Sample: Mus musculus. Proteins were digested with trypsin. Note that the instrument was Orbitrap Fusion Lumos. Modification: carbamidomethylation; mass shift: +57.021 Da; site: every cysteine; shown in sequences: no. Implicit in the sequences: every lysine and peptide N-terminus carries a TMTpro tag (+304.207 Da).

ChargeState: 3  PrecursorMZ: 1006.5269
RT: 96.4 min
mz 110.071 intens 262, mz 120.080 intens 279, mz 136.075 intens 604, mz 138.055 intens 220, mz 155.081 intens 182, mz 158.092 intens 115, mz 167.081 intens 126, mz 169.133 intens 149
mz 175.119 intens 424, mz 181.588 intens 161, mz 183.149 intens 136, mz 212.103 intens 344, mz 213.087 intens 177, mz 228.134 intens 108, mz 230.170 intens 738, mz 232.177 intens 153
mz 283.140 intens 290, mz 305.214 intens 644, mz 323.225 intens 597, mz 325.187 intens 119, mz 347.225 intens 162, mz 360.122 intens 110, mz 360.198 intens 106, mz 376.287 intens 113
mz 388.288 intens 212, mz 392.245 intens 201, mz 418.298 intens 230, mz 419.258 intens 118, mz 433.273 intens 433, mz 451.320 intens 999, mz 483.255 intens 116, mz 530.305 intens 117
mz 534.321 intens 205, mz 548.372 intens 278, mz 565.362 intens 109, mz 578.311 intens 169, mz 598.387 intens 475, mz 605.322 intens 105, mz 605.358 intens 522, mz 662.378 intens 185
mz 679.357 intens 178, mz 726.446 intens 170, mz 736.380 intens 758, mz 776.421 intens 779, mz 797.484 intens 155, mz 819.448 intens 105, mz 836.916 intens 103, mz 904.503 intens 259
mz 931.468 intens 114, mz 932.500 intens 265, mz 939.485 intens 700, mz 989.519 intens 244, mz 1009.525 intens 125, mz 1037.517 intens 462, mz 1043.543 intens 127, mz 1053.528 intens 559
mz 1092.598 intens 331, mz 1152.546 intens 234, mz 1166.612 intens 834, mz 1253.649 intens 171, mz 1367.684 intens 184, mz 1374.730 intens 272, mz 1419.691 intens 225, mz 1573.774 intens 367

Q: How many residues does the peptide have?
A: Residue count: 22.

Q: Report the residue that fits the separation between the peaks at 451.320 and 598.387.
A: A residue mass of 147.068, that of phenylalanine (F), matches the observed gap of 147.067.

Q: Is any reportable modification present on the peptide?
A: Yes - oxidation on M18.

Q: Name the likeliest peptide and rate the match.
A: {"QTAGNYNLSNVLPNAPDM[Oxidation]AQFK": "firm, 99%"}

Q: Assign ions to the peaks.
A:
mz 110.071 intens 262 unknown, mz 120.080 intens 279 Imm-F, mz 136.075 intens 604 Imm-Y, mz 138.055 intens 220 unknown, mz 155.081 intens 182 unknown, mz 158.092 intens 115 unknown, mz 167.081 intens 126 unknown, mz 169.133 intens 149 unknown
mz 175.119 intens 424 unknown, mz 181.588 intens 161 unknown, mz 183.149 intens 136 unknown, mz 212.103 intens 344 unknown, mz 213.087 intens 177 unknown, mz 228.134 intens 108 unknown, mz 230.170 intens 738 unknown, mz 232.177 intens 153 unknown
mz 283.140 intens 290 PNA internal, mz 305.214 intens 644 whole tag, mz 323.225 intens 597 unknown, mz 325.187 intens 119 LPN internal, mz 347.225 intens 162 unknown, mz 360.122 intens 110 PDM[Oxidation] internal, mz 360.198 intens 106 unknown, mz 376.287 intens 113 unknown
mz 388.288 intens 212 unknown, mz 392.245 intens 201 unknown, mz 418.298 intens 230 unknown, mz 419.258 intens 118 unknown, mz 433.273 intens 433 b1, mz 451.320 intens 999 y1, mz 483.255 intens 116 unknown, mz 530.305 intens 117 unknown
mz 534.321 intens 205 b2, mz 548.372 intens 278 unknown, mz 565.362 intens 109 unknown, mz 578.311 intens 169 unknown, mz 598.387 intens 475 y2, mz 605.322 intens 105 y8-H2O^2, mz 605.358 intens 522 b3, mz 662.378 intens 185 b4
mz 679.357 intens 178 unknown, mz 726.446 intens 170 y3, mz 736.380 intens 758 unknown, mz 776.421 intens 779 b5, mz 797.484 intens 155 y4, mz 819.448 intens 105 unknown, mz 836.916 intens 103 unknown, mz 904.503 intens 259 unknown
mz 931.468 intens 114 unknown, mz 932.500 intens 265 unknown, mz 939.485 intens 700 b6, mz 989.519 intens 244 unknown, mz 1009.525 intens 125 unknown, mz 1037.517 intens 462 unknown, mz 1043.543 intens 127 unknown, mz 1053.528 intens 559 b7
mz 1092.598 intens 331 y7-CH4SO, mz 1152.546 intens 234 unknown, mz 1166.612 intens 834 b8, mz 1253.649 intens 171 b9, mz 1367.684 intens 184 b10, mz 1374.730 intens 272 y10-CH4SO, mz 1419.691 intens 225 unknown, mz 1573.774 intens 367 unknown

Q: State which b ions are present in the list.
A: b1, b2, b3, b4, b5, b6, b7, b8, b9 and b10.

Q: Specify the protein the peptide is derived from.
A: ADP-ribosylation factor GTPase-activating protein 3 (Arfgap3, Q9D8S3), residues 475 to 496.

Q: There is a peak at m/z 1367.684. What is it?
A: The ion observed at m/z 1367.684 is b10. It represents the first 10 residues (QTAGNYNLSN), charge 1+.